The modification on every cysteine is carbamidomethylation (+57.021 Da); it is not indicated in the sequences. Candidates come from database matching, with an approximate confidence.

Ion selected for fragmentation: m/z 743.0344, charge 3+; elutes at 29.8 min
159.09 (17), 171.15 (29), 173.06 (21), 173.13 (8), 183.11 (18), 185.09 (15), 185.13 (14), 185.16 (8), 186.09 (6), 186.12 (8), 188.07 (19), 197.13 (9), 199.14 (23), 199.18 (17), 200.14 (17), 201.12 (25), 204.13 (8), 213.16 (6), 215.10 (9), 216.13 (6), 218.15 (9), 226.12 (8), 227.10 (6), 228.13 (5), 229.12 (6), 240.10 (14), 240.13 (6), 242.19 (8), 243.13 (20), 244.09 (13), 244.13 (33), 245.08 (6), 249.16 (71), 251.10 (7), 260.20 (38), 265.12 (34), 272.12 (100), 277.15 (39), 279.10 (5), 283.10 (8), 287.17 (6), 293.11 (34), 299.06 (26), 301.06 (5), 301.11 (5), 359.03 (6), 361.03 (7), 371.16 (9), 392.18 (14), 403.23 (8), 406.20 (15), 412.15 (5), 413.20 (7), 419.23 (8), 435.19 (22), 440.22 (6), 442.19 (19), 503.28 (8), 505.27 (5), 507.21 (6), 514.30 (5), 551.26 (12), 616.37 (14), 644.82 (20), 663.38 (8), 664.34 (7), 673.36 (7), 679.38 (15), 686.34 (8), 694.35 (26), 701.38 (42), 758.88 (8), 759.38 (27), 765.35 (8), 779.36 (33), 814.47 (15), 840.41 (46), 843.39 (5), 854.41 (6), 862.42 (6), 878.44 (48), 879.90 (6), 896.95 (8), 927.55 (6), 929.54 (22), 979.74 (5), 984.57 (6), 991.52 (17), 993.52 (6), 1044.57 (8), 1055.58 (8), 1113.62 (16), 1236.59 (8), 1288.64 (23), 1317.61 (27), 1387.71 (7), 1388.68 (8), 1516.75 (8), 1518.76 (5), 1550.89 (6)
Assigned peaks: y2 +IK at 260.20; y4 +NE at 503.28; y5 +I at 616.37; y9 at 1044.57; y11 +DE at 1288.64; y11^2 at 644.82; y12 +V at 1387.71; y12^2 at 694.35; y13 +E at 1516.75; y13^2 at 758.88; y14^2 +Y at 840.41; y15^2 +I at 896.95; b2 +DG at 173.06; b3 +V at 272.12; b4 +Y at 435.19; y2-H2O at 242.19; a3 at 244.13; internal-ENG-H2O at 283.10; internal-ENG at 301.11; internal-YEV at 392.18; internal-IYE at 406.20; internal-YIY at 440.22; internal-IYEV at 505.27; internal-YEVD at 507.21
Best hit: DGVYIYEVDENGEKINEIK (firm)
Modified residues: none
Intensity explained: 30%
Bonds covered: 11 of 18
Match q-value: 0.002
Organism: Acetivibrio thermocellus
Measured neutral mass: 2226.081 Da
Order not shown by the fragments: D1-G2, D9-E10, N11-K14, N16-E17, I18-K19

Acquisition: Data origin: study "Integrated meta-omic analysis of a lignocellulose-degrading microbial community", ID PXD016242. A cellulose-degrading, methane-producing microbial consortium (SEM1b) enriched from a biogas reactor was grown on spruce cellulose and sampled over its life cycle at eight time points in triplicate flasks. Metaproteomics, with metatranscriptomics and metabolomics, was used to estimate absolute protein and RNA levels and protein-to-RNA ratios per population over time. The protease used was trypsin. Setup: Q Exactive, HCD.